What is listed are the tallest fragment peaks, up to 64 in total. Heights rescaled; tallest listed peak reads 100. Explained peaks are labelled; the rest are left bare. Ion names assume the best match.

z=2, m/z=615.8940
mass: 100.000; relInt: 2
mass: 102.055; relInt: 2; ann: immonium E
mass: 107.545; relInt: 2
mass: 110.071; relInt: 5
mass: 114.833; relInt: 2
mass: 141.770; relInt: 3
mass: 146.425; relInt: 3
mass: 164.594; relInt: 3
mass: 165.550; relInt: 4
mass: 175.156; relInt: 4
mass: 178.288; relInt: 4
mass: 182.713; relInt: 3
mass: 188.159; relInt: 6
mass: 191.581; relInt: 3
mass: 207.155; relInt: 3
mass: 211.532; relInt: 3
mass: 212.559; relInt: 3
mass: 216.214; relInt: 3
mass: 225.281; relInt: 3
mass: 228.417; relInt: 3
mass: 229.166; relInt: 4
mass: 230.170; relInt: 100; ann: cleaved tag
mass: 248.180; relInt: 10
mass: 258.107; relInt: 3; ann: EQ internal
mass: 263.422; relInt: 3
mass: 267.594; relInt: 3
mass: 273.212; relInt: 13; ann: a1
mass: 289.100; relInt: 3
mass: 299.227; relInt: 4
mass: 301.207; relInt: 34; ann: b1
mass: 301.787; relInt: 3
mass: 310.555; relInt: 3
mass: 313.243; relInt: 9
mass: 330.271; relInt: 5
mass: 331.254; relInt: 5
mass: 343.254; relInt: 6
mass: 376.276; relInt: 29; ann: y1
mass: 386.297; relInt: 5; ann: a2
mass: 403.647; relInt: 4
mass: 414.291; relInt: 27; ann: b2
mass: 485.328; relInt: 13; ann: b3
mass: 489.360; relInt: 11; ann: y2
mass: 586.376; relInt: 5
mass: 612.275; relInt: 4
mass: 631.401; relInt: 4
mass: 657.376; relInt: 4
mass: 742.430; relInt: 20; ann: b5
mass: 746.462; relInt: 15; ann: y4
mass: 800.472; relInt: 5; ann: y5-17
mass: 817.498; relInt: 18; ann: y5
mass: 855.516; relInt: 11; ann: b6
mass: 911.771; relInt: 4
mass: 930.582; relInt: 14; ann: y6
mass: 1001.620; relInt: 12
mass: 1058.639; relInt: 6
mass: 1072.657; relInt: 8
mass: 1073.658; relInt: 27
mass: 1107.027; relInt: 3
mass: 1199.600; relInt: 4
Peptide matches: {"[TMT6plex]-AIAEQLK[TMT6plex]": "90%"}
Modified residues: a TMT 6/10/11-plex tag on the N-terminus and a TMT 6/10/11-plex tag on K7 | Calculated mass: 1229.7749 Da | Mass error: -1.2 ppm | Bonds covered: 5 of 6 | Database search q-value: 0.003 | Measured neutral mass: 1229.773 Da

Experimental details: The digesting enzyme was trypsin. Instrument of acquisition: Orbitrap Fusion Lumos.